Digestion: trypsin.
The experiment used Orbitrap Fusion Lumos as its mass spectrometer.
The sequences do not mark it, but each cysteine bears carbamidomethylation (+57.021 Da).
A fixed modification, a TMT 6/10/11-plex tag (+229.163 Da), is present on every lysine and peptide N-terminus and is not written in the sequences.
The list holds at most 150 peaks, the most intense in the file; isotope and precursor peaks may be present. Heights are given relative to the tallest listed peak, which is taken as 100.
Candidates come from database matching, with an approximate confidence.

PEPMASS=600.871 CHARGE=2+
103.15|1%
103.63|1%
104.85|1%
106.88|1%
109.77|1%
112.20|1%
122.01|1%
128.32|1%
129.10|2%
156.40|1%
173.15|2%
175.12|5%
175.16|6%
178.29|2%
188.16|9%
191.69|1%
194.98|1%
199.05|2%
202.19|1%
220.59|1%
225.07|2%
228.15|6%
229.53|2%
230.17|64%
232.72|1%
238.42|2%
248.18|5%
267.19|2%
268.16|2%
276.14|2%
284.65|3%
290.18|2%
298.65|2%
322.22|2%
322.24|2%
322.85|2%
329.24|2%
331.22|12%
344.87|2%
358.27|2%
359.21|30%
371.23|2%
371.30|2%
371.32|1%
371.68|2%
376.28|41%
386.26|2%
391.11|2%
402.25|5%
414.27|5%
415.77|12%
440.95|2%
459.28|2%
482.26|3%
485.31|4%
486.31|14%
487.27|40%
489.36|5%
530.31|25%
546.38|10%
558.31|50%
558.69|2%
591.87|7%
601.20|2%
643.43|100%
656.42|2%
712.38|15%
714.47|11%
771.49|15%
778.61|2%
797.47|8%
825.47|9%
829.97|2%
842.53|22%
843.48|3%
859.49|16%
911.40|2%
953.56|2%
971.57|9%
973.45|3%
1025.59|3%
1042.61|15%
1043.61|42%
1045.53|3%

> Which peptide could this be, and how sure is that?
EAGAPGIK
Estimated probability: 0.99

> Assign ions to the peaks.
230.17 [whole tag], 268.16 [int(PGI)], 322.22 [y4^2], 331.22 [a1], 358.27 [y1-H2O], 359.21 [b1], 376.28 [y1], 402.25 [a2], 459.28 [a3], 487.27 [b3], 489.36 [y2], 530.31 [a4], 546.38 [y3], 558.31 [b4], 591.87 [parent-H2O^2], 643.43 [y4], 712.38 [b6], 714.47 [y5], 771.49 [y6], 797.47 [a7], 825.47 [b7], 842.53 [y7]

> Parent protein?
Zinc transporter SLC39A7 (Slc39a7, Q31125), residues 127 to 134.